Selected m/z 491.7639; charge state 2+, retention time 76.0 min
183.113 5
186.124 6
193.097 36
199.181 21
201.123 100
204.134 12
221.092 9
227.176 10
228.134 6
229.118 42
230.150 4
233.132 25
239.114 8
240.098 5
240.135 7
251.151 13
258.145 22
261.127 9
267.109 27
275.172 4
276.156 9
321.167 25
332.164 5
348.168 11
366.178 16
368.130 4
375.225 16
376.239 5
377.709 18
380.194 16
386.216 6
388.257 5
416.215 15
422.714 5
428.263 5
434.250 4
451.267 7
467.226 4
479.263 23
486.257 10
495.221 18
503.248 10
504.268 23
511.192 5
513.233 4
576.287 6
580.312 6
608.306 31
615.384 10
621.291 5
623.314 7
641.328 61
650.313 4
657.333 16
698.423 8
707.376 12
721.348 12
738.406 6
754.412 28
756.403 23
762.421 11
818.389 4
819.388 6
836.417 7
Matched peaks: 201.123: a2, 641.328: y5, 229.118: b2, 608.306: b5, 754.412: y6, 267.109: int HE, 321.167: y5 2+, 479.263: b4, 504.268: y4, 258.145: y2-H2O, 199.181: int LI-CO, 495.221: int HEVE, 377.709: y6 2+, 366.178: int HEV, 375.225: y3, 380.194: int IHE, 251.151: int IH, 707.376: b6, 348.168: int HEV-H2O, 227.176: int LI, 486.257: y4-H2O, 276.156: y2, 239.114: int HE-CO, 451.267: a4, 836.417: b7, 623.314: y5-H2O, 240.135: b4 2+, 580.312: a5, 434.250: y7 2+
Top candidate: DLIHEVEK (very strong)
Modifications: none | Calculated monoisotopic mass: 981.5131 Da | Error: +0.1 ppm | Matched intensity: 66% | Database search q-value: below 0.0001 | Source protein: Ribosome-recycling factor (frr, Q8KC49) | Location: 135-142 | Species: Chlorobaculum tepidum | Order not shown by the fragments: none

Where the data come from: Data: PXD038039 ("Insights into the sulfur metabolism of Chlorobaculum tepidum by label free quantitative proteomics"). Taxonomy: Chlorobaculum tepidum TLS. Sample details: material: whole cell lysate; time: 40 hours post incubation. Proteolysis: trypsin. Fragmentation: HCD.